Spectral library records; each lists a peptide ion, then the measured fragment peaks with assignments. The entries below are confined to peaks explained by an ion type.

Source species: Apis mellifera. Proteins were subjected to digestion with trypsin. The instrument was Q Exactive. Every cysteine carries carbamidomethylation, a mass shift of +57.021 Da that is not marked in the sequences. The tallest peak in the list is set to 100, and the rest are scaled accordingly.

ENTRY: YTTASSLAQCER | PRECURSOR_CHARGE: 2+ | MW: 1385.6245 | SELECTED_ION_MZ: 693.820
m/z	relative abundance %	assignment
950.4338	100	y8
663.2857	65	y5
1122.5234	56	y10
136.0757	50	imm Y
863.4037	45	y7
1021.4722	45	y9
776.3674	39	y6
175.1191	37	y1
237.1234	22	a2
348.1548	20	b3-H2O
247.1074	20	b2-H2O
592.2442	13	y4
265.1190	11	b2
185.0921	10	internal-TT-H2O
464.1896	10	y3
158.0926	9	y1-NH3
575.2234	7	y4-NH3
173.0919	7	internal-TA
145.0971	7	internal-TA-CO
447.1638	6	y3-NH3
304.1623	5	y2
203.1026	5	internal-TT
932.4106	4	y8-H2O
1205.5573	3	y11-H2O
1104.5009	3	y10-H2O
Estimated probability: 99%

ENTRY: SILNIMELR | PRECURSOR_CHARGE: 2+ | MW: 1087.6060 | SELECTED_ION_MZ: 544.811
m/z	relative abundance %	assignment
888.4961	100	y7
173.1283	87	a2
775.4116	72	y6
548.2852	38	y4
661.3696	35	y5
201.1232	25	b2
288.2021	24	y2
228.1339	16	internal-LN
758.3828	14	y6-NH3
175.1188	12	y1
417.2448	10	y3
871.4719	10	y7-NH3
200.1384	5	internal-LN-CO
341.2180	5	internal-ILN
296.1940	5	b3-H2O
183.1130	4	b2-H2O
271.1762	4	y2-NH3
261.0903	4	internal-ME
531.2600	3	y4-NH3
374.1753	3	internal-IME
158.0926	3	y1-NH3
314.2074	3	b3
488.2171	2	internal-NIME
400.2194	2	y3-NH3
245.1291	1	internal-IM
428.2491	1	b4
Estimated probability: 99%